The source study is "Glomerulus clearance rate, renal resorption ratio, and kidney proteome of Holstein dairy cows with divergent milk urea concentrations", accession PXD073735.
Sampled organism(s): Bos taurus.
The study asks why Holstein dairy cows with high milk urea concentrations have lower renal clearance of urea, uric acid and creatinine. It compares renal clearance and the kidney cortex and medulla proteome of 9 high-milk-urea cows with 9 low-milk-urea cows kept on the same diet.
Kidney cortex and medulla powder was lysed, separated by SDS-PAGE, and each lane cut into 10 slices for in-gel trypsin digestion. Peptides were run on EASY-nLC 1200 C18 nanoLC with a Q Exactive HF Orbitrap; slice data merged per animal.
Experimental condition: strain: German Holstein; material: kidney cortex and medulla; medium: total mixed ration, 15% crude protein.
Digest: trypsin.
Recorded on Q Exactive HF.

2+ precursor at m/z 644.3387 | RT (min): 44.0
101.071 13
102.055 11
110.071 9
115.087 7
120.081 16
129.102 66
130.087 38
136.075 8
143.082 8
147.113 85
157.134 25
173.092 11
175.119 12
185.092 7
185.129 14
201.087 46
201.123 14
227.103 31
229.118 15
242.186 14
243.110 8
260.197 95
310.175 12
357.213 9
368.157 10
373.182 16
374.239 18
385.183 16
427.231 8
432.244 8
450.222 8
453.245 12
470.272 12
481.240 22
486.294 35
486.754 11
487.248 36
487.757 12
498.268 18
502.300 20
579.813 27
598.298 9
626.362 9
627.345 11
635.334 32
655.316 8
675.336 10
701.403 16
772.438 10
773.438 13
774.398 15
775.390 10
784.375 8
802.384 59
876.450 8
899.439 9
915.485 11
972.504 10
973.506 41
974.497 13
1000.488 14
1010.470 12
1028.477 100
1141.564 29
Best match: ESRPQGFPELK
How sure: near certain
Modified residues: none | Molecular formula: C57H90N16O18 | Calculated monoisotopic mass: 1286.6619 Da | Precursor mass error: +0.7 ppm | Bond coverage: 8 of 10 | From protein: Uroporphyrinogen decarboxylase (UROD, A0AAA9RWR1) | Protein positions: 5-15 | Taxon: Bos taurus
Fragment matches: y1 147.113; y2 260.197; y4 486.294; y8 915.485; y10^2 579.813; b3 373.182; b5 598.298; b6 655.316; b7 802.384; b8 899.439; b8^2 450.222; b9 1028.477; b10 1141.564; y1-H2O 129.102; y1-NH3 130.087; y2-H2O 242.186; b7-H2O 784.375; b9-H2O 1010.470; a1 102.055; a9 1000.488; parent-H2O^2 635.334; internal PE 227.103; Imm-Q 101.071; Imm-F 120.081